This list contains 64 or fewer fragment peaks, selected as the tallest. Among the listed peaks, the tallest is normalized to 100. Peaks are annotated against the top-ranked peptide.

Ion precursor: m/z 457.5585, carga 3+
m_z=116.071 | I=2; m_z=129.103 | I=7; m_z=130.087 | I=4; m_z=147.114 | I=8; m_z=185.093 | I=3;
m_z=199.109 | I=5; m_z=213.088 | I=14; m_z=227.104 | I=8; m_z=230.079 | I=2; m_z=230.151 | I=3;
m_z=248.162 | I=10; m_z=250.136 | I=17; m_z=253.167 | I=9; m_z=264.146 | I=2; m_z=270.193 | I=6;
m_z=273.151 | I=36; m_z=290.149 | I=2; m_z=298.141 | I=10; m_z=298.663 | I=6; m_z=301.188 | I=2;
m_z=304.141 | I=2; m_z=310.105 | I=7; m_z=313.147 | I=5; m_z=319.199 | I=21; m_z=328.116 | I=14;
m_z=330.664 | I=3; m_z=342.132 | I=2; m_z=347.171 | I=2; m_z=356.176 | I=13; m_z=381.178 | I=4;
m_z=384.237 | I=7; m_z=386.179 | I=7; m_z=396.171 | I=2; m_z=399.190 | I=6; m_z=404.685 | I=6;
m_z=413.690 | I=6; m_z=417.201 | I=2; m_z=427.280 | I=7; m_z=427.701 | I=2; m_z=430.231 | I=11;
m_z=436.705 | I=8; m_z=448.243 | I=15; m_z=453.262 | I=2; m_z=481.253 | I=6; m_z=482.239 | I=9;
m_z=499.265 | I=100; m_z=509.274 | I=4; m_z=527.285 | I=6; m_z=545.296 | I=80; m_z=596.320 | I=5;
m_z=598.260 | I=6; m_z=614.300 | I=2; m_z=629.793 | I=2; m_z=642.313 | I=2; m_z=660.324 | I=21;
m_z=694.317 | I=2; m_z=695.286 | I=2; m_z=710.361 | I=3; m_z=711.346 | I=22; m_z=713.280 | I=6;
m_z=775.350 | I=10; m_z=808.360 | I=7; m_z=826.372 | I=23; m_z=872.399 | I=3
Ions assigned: y1 = 147.114, y2 = 248.162, y3 = 319.199, y4 = 448.243, y5 = 545.296, y5++ = 273.151, y6 = 660.324, y6++ = 330.664, y7 = 775.350, y8 = 872.399, y8++ = 436.705, b2 = 270.193, b3 = 384.237, b4 = 499.265, b4++ = 250.136, b5 = 596.320, b5++ = 298.663, b6 = 711.346, b6++ = 356.176, b7 = 826.372, b7++ = 413.690, y1-H2O = 129.103, y1-NH3 = 130.087, y2-H2O = 230.151, y2-NH3++ = 116.071, y3-H2O = 301.188, y4-H2O = 430.231, y5-H2O = 527.285, y5-H2O++ = 264.146, y6-H2O = 642.313, y8-H2O++ = 427.701, b2-NH3 = 253.167, b4-H2O = 481.253, b4-NH3 = 482.239, b5-NH3++ = 290.149, b6-NH3 = 694.317, b6-H2O++ = 347.171, b7-H2O = 808.360, b7-H2O++ = 404.685, int(DP-CO) = 185.093, int(PE-CO) = 199.109, int(DP) = 213.088, int(PE) = 227.104, int(ND) = 230.079, int(PEA) = 298.141, int(DPD) = 328.116, int(DPE) = 342.132, int(RND) = 386.179, int(PEAT) = 399.190
Candidates, best first:
1. IRNDPDDPEATK (99%)
PTMs: none; Chemical formula: C56H91N17O23; Theoretical neutral mass: 1369.6474 Da; Species: Homo sapiens

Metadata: The sample was taken from Homo sapiens. Digestion was done with trypsin. Fragmentation was done with HCD.